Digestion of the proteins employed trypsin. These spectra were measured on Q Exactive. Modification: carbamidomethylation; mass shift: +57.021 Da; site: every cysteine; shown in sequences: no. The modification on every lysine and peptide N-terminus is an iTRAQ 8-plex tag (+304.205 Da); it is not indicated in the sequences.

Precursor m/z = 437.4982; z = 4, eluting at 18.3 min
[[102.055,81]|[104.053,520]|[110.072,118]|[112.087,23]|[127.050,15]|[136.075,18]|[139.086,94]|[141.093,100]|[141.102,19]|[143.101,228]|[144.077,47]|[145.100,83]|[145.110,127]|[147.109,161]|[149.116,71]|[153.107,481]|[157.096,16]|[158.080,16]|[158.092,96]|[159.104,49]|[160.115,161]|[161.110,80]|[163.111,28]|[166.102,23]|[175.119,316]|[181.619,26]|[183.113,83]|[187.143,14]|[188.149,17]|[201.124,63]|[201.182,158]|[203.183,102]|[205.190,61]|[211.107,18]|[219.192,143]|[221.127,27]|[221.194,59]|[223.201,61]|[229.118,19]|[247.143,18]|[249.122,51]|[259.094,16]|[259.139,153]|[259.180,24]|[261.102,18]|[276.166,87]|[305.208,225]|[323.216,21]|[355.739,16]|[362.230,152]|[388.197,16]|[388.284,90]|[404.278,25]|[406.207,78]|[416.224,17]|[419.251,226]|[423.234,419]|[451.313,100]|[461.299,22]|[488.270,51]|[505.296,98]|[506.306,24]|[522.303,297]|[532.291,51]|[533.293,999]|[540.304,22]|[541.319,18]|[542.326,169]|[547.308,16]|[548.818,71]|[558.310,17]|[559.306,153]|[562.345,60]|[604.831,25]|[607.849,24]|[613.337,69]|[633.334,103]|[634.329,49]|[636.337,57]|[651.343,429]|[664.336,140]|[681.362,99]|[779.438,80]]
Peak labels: 533.293 -> b3 | 104.053 -> imm(M) | 651.343 -> y5 | 423.234 -> y3 | 175.119 -> y1 | 522.303 -> y4 | 419.251 -> b2 | 542.326 -> y6 2+ | 259.139 -> y2-NH3 | 362.230 -> b1 | 664.336 -> b4 | 633.334 -> y5-H2O | 505.296 -> a3 | 158.092 -> y1-NH3 | 276.166 -> y2 | 102.055 -> imm(E) | 406.207 -> y3-NH3 | 548.818 -> b5 2+ | 613.337 -> b6 2+ | 201.124 -> int. EV-CO | 562.345 -> int. KE | 636.337 -> a4 | 249.122 -> int. FT | 634.329 -> y5-NH3 | 221.127 -> int. FT-CO | 604.831 -> b6-NH3 2+ | 607.849 -> y7 2+ | 112.087 -> imm(R-NH3) | 540.304 -> b5-NH3 2+ | 229.118 -> int. EV | 247.143 -> int. VF | 211.107 -> int. EV-H2O
Sequence: GGNMKEVFTR [very high, 99%]
PTMs: only the fixed ones
Calculated monoisotopic mass: 1745.9708 Da
Error: -4.1 ppm
Matched intensity: 57%
Precursor neutral mass: 1745.964 Da